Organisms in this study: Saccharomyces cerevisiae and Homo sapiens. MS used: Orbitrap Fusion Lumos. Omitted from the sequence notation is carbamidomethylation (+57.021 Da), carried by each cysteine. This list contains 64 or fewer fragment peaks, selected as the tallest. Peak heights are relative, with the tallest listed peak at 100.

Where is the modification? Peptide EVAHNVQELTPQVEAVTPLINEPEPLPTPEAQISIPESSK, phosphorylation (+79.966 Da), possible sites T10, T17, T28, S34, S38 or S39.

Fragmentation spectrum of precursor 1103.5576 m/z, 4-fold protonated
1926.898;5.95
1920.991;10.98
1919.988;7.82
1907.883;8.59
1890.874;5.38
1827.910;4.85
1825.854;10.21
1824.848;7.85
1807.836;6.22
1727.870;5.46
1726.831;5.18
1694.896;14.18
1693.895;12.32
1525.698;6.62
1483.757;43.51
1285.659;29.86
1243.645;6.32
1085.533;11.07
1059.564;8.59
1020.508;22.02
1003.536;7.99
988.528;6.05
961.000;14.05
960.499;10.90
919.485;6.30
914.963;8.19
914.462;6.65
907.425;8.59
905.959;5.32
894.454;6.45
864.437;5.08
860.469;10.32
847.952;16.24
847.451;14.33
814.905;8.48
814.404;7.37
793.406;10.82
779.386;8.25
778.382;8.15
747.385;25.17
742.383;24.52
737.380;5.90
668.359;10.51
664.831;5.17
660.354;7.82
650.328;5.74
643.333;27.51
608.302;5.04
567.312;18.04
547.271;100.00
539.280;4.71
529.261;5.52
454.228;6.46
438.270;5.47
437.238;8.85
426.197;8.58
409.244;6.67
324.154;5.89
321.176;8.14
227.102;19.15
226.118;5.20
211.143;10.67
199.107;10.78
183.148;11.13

Fits T10, not T17: b13+ at 1525.698 and b16+ at 1824.848. The fragment evidence, y14++ at 742.383, y16++ at 847.451 and y16+ at 1693.895, agrees with T10 but not with T28. y14++ at 742.383, y7+ at 747.385 and y12+ at 1285.659 will fit T10 but will not fit S34. T10 carries the modification: EVAHNVQELT(+79.97)PQVEAVTPLINEPEPLPTPEAQISIPESSK.

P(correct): 99%
Peak annotations: [(321.176, "y3+"), (547.271, "y5+"), (660.354, "y6+"), (747.385, "y7+"), (860.469, "y8+"), (988.528, "y9+"), (1059.564, "y10+"), (1285.659, "y12+"), (643.333, "y12++"), (1483.757, "y14+"), (742.383, "y14++"), (1693.895, "y16+"), (847.451, "y16++"), (1919.988, "y18+"), (960.499, "y18++"), (1243.645, "y23++"), (650.328, "b6+"), (778.382, "b7+"), (907.425, "b8+"), (1020.508, "b9+"), (1525.698, "b13+"), (1824.848, "b16+"), (529.261, "y5-H2O+"), (664.831, "b12-H3PO4++"), (814.404, "b15-H3PO4++"), (1827.910, "b17-H3PO4+"), (1907.883, "b17-H2O+"), (914.462, "b17-H3PO4++"), (183.148, "PL-CO internal"), (199.107, "TP internal"), (211.143, "PL internal"), (226.118, "PQ internal"), (227.102, "EP internal"), (324.154, "PEP internal"), (409.244, "PLPT internal"), (426.197, "PEAQ internal"), (437.238, "PEPL internal"), (438.270, "PLIN internal"), (454.228, "PQVE internal"), (539.280, "PEAQI internal"), (567.312, "PLINE internal"), (779.386, "b7+ iso1"), (814.905, "b15-H3PO4++ iso1"), (847.952, "y16++ iso1"), (914.963, "b17-H3PO4++ iso1"), (961.000, "y18++ iso1"), (1694.896, "y16+ iso1"), (1825.854, "b16+ iso1"), (1920.991, "y18+ iso1")]